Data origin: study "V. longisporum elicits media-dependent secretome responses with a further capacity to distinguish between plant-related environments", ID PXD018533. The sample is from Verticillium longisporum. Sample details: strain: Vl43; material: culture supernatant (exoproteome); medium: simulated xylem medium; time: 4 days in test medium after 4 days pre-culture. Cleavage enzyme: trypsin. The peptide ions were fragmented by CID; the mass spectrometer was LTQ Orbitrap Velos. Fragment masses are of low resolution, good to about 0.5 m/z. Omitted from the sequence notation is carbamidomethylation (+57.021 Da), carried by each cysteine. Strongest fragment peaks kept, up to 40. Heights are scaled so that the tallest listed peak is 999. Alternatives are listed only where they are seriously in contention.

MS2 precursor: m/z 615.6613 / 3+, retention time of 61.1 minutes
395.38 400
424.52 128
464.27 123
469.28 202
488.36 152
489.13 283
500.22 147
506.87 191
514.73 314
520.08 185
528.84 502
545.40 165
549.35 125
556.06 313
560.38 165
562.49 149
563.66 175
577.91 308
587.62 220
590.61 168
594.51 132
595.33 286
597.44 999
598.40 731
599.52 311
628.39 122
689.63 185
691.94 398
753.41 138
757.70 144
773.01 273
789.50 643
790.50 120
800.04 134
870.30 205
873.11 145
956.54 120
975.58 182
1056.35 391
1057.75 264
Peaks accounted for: y5+ = 545.40 | y7+ +PF = 789.50 | y7++ = 395.38 | y8+ +W = 975.58 | y8++ = 488.36 | b7+ = 870.30 | b8+ +W = 1056.35 | b8++ = 528.84 | y7+ M+1 = 790.50
What it could be:
#1 TLHEIYLWPFAEGIR - 0.90
Molecular formula: C89H129N21O22
Calculated mass: 1843.9621 Da
Error: -0.0 ppm
Intensity explained: 27%
Bonds covered: 3 of 14
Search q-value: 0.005
Observed mass: 1843.962 Da
Order taken from the database: T1-L7, P9-F10, A11-R15